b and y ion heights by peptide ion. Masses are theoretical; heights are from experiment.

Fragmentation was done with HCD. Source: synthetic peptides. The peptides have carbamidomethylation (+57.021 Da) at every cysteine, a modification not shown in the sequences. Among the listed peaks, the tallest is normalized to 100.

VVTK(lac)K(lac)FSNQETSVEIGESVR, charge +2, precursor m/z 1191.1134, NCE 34
1) 175.119, 41 <y1+>
2) 199.144, 26 <b2+>
3) 274.187, 6 <y2+>
4) 300.192, 9 <b3+>
5) 361.219, 37 <y3+>
6) 490.262, 9 <y4+>
7) 500.308, 23 <b4+>
8) 547.283, 100 <y5+>
9) 660.367, 60 <y6+>
10) 700.424, 19 <b5+>
11) 789.410, 57 <y7+>
12) 888.479, 24 <y8+>
13) 975.511, 42 <y9+>
14) 1076.558, 53 <y10+>
15) 1205.601, 42 <y11+>
16) 1333.659, 31 <y12+>
17) 1406.716, 9 <b11+>
18) 1447.702, 40 <y13+>
19) 1534.734, 84 <y14+>
20) 1681.803, 77 <y15+>
21) 1881.919, 21 <y16+>

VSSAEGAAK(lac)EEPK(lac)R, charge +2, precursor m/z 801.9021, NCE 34
1) 175.119, 35 <y1+>
2) 187.108, 16 <b2+>
3) 274.140, 5 <b3+>
4) 345.177, 12 <b4+>
5) 472.288, 70 <y3+>
6) 566.262, 4 <b11++>
7) 601.330, 22 <y4+>
8) 602.278, 5 <b7+>
9) 730.373, 57 <y5+>
10) 930.489, 51 <y6+>
11) 1001.526, 83 <y7+>
12) 1072.563, 31 <y8+>
13) 1129.585, 100 <y9+>
14) 1258.627, 41 <y10+>
15) 1329.664, 15 <y11+>
16) 1416.697, 9 <y12+>

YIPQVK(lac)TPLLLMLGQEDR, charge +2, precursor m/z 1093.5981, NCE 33
1) 175.119, 11 <y1+>
2) 277.155, 3 <b2+>
3) 290.146, 5 <y2+>
4) 419.188, 2 <y3+>
5) 502.266, 1 <b4+>
6) 547.247, 1 <y4+>
7) 601.334, 2 <b5+>
8) 604.269, 11 <y5+>
9) 642.853, 1 <y11++>
10) 717.353, 9 <y6+>
11) 801.451, 1 <b6+>
12) 848.393, 12 <y7+>
13) 955.524, 9 <y16++>
14) 961.477, 15 <y8+>
15) 1074.561, 10 <y9+>
16) 1187.645, 4 <y10+>
17) 1284.698, 100 <y11+>
18) 1385.746, 42 <y12+>
19) 1585.862, 35 <y13+>
20) 1684.930, 20 <y14+>
21) 1812.989, 2 <y15+>
22) 1910.042, 7 <y16+>